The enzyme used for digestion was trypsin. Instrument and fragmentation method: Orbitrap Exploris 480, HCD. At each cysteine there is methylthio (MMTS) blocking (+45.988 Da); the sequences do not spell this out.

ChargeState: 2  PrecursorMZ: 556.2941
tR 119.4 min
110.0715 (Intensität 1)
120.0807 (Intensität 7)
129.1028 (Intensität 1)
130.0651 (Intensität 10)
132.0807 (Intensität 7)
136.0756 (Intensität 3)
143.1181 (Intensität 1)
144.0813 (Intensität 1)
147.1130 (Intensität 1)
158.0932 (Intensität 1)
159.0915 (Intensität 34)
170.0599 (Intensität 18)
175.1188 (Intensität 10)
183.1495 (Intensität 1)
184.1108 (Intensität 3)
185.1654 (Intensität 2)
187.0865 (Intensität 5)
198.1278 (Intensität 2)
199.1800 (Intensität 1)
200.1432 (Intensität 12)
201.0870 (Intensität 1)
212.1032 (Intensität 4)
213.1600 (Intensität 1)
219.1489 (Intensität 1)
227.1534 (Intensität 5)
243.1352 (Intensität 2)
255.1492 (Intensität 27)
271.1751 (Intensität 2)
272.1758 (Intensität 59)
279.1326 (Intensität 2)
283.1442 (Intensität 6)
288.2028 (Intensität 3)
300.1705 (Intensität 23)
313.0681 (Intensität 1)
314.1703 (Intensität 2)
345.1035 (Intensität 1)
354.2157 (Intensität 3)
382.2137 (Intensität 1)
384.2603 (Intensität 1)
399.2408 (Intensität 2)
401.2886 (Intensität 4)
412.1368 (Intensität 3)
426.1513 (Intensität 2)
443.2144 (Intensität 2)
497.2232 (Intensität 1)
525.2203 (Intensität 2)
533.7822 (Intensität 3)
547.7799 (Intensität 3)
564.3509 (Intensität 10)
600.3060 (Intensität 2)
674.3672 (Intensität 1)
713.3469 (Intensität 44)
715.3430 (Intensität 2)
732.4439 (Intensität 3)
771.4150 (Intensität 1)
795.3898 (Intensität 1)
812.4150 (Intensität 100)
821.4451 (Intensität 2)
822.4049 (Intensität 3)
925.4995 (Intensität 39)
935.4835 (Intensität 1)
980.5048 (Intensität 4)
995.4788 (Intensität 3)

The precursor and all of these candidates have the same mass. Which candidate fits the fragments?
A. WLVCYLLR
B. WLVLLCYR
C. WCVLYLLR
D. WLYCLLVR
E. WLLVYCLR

A; WLVCYLLR.

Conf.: very high, 99%
Labelled peaks: 175.1188 (y1), 288.2028 (y2), 401.2886 (y3), 564.3509 (y4), 713.3469 (y5), 812.4150 (y6), 925.4995 (y7), 300.1705 (b2), 399.2408 (b3), 158.0932 (y1-NH3), 271.1751 (y2-NH3), 384.2603 (y3-NH3), 795.3898 (y6-NH3), 272.1758 (a2), 547.7799 (prec-NH3^2), 185.1654 (internal LV-CO), 213.1600 (internal LV), 313.0681 (internal CY), 412.1368 (internal VCY), 426.1513 (internal CYL), 525.2203 (internal LVCY), 136.0756 (imm. Y), 159.0915 (imm. W)